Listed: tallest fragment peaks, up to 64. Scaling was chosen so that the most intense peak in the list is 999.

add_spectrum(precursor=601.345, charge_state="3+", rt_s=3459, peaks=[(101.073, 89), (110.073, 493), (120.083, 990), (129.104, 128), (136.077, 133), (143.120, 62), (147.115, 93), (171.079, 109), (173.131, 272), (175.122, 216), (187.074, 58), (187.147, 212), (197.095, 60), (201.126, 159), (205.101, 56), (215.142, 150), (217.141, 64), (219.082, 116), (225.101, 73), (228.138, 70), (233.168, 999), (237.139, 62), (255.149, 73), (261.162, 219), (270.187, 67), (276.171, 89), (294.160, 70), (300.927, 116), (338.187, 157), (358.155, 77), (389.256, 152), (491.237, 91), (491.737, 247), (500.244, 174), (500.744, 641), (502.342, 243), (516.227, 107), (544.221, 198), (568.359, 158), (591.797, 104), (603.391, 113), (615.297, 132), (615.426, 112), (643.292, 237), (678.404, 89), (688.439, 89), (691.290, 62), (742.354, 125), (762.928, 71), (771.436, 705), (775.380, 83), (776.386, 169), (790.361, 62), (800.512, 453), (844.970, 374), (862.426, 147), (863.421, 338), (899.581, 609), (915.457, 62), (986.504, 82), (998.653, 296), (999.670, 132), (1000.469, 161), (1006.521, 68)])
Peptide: LFGEYGHVVGQILLTR - 0.99
Calculated mass: 1800.9887 Da; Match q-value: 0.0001; Protein: Glutamate 5-kinase (proB, A0A1D2KX62); Residues: 94-109; Precursor neutral mass: 1801.013 Da; Order not shown by the fragments: G3-E4, Y5-G6, G10-Q11
Assigned peaks: 175.122 (y1+), 276.171 (y2+), 389.256 (y3+), 502.342 (y4+), 615.426 (y5+), 800.512 (y7+), 899.581 (y8+), 998.653 (y9+), 568.359 (y10++), 678.404 (y12++), 771.436 (y14++), 844.970 (y15++), 261.162 (b2+), 762.928 (y14-NH3++), 233.168 (a2+), 187.074 (int(GE)), 187.147 (int(LT-CO)), 205.101 (int(FG)), 215.142 (int(LT)), 237.139 (int(HV)), 294.160 (int(GHV)), 358.155 (int(YGH)), 101.073 (Imm-Q), 110.073 (Imm-H), 120.083 (Imm-F), 136.077 (Imm-Y)

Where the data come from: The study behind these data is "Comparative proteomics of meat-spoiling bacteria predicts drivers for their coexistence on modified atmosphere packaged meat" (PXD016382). The sample: material: bacterial cells; medium: meat simulation medium; time: exponential growth phase. The proteins underwent trypsin digestion. The fragmentation method was HCD, and the measurements were made on Q Exactive HF-X.